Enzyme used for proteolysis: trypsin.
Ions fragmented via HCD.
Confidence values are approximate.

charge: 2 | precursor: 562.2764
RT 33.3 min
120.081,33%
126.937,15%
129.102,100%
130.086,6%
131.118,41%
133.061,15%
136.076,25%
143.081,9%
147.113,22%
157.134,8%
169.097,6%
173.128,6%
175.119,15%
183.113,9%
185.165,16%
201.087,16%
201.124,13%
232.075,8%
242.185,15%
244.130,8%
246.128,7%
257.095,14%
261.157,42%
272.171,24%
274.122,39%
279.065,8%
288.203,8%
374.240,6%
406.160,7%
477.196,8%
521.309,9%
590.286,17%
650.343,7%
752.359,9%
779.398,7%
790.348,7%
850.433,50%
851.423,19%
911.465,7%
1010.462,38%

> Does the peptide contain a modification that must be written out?
Yes, this peptide has carbamidomethylation on C2.

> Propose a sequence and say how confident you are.
* IC[Carbamidomethyl]AEEFLKN: 0.99

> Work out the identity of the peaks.
m/z 120.081: F immonium
m/z 133.061: y1
m/z 244.130: y2-NH3
m/z 246.128: a2
m/z 261.157: y2
m/z 274.122: b2
m/z 374.240: y3
m/z 406.160: internal-EEF
m/z 477.196: internal-AEEF
m/z 521.309: y4
m/z 779.398: y6
m/z 850.433: y7
m/z 1010.462: y8